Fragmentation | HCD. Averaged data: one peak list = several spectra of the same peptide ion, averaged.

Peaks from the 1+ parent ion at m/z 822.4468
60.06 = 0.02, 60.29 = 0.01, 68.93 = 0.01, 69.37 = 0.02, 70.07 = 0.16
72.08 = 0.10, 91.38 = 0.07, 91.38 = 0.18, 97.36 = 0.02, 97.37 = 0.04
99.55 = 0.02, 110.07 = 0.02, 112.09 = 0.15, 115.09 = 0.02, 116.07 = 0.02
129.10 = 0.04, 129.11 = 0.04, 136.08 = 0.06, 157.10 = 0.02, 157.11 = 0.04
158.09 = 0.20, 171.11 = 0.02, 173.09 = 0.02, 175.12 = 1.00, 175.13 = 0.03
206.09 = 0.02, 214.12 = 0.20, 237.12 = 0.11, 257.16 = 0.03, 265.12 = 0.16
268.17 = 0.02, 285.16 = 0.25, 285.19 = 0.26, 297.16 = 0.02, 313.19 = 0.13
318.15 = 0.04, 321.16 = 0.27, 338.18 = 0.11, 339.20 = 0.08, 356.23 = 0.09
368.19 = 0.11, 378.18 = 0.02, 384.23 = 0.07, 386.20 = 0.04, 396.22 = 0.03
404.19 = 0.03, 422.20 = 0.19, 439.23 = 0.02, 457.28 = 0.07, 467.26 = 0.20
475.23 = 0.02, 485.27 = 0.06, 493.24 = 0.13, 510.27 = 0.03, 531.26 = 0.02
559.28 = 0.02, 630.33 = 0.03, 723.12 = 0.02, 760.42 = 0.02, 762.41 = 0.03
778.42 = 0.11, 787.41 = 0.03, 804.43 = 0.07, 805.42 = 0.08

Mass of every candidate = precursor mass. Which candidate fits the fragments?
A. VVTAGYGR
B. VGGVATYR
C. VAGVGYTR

VGGVATYR (B).

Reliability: firm, 99%
Fragment matches: 175.12 is y1, 338.18 is y2, 439.23 is y3, 510.27 is y4, 157.10 is b2, 214.12 is b3, 313.19 is b4, 384.23 is b5, 485.27 is b6, 157.11 is y1-H2O, 493.24 is y4-NH3, 467.26 is b6-H2O, 630.33 is b7-H2O, 129.10 is a2, 285.19 is a4, 356.23 is a5, 457.28 is a6, 804.43 is precursor-H2O, 805.42 is precursor-NH3, 171.11 is int(VA), 173.09 is int(AT), 237.12 is int(TY-CO), 265.12 is int(TY), 285.16 is int(GGVA), 72.08 is V immonium, 112.09 is R-NH3 immonium, 129.11 is R immonium, 136.08 is Y immonium